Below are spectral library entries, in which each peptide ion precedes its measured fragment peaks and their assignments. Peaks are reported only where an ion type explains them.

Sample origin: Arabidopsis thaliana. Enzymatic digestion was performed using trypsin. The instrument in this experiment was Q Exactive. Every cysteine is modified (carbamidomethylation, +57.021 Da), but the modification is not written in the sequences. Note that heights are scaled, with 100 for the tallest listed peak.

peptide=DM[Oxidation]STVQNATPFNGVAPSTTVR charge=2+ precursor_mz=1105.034
1245.662 (100) = y12
1659.841 (35) = y16
1346.710 (30) = y13
1531.786 (27) = y15
1417.749 (19) = y14
660.370 (18) = y6
731.408 (13) = y7
1641.825 (10) = y16-H2O
1758.916 (8) = y17
433.138 (7) = b4-H2O
887.499 (7) = y9
1228.642 (5) = y12-NH3
1001.540 (4) = y10
863.361 (4) = b8
946.390 (3) = b9-H2O
1148.611 (3) = y11
799.359 (1) = b8-CH4SO
846.337 (1) = b8-NH3
964.408 (1) = b9
830.482 (1) = y8
550.219 (1) = b5
Confidence in the match: firm

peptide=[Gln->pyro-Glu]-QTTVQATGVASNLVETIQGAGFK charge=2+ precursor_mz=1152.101
1434.764 (100) = y14
1590.847 (69) = y16
1691.892 (63) = y17
1363.725 (49) = y13
1762.922 (35) = y18
612.295 (31) = b6
950.497 (27) = y9
752.358 (26) = b8-H2O
1049.568 (24) = y10
541.266 (19) = b5
479.270 (18) = y5
1276.686 (18) = y12
607.320 (17) = y6
821.449 (14) = y8
1533.829 (10) = y15
395.185 (9) = b4-H2O
713.353 (9) = b7
351.202 (8) = y3
1162.648 (7) = y11
869.437 (7) = b9
720.409 (6) = y7
851.415 (6) = b9-H2O
1254.628 (6) = b13
695.341 (5) = b7-H2O
940.462 (5) = b10
Confidence in the match: firm